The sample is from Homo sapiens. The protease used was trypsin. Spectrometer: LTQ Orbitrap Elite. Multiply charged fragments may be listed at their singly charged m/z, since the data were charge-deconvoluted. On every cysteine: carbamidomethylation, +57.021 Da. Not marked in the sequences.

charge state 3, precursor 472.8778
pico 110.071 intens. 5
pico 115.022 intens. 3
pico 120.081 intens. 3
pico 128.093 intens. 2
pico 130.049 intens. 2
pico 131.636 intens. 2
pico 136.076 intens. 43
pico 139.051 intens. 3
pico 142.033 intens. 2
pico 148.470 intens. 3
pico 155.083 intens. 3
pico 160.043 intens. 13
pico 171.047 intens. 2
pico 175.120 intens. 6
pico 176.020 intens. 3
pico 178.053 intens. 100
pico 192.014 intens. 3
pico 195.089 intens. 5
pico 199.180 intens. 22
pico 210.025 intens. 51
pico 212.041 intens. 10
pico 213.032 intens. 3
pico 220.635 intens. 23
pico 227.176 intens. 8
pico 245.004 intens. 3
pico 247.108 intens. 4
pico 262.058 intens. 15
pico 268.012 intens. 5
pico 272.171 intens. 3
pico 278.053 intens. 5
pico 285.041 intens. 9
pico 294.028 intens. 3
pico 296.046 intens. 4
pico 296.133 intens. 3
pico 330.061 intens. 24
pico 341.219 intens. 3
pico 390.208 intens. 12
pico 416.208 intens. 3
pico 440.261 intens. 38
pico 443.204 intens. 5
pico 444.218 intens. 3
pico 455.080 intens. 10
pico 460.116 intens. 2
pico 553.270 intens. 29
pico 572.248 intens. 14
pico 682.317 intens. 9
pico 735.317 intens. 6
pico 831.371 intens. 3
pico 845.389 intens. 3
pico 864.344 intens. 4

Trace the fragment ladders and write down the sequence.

In neutral form, the 3+ precursor at m/z 472.8778 has a mass of 1415.612 Da.

From a start of water plus a proton (19.018), the y ions read from the C-terminal end:
y1 175.120: +156.102 = R
y3 390.208: +215.088 = perhaps N + T, or Q + S (order unknown)
y4 553.270: +163.062 = Y
y5 682.317: +129.047 = E
y6 845.389: +163.072 = Y
What is left from the last y ion to MH+: 571.23 = a stretch that the mass alone does not identify

b ladder (N-terminus first), start = proton (1.007):
b2 195.089: +194.082 = perhaps G + H (order unknown)
b3 296.133: +101.044 = T
b4 443.204: +147.071 = F
b5 572.248: +129.044 = E
b6 735.317: +163.069 = Y
b7 864.344: +129.027 = E

What the steps support is <gap 194.082>TFEYEY<gap 215.088>R; they leave the rest open.

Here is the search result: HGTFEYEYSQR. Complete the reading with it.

Gap 194.082 -> HG (194.080)
Gap 215.088 -> SQ (215.091)
Total: 1415.611 Da calculated, 1415.612 Da from the precursor.

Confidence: 99%
Peak identities:
110.071 → Imm-H
120.081 → Imm-F
136.076 → Imm-Y
175.120 → y1
195.089 → b2
296.133 → b3
390.208 → y3
443.204 → b4
553.270 → y4
572.248 → b5
682.317 → y5
735.317 → b6
845.389 → y6
864.344 → b7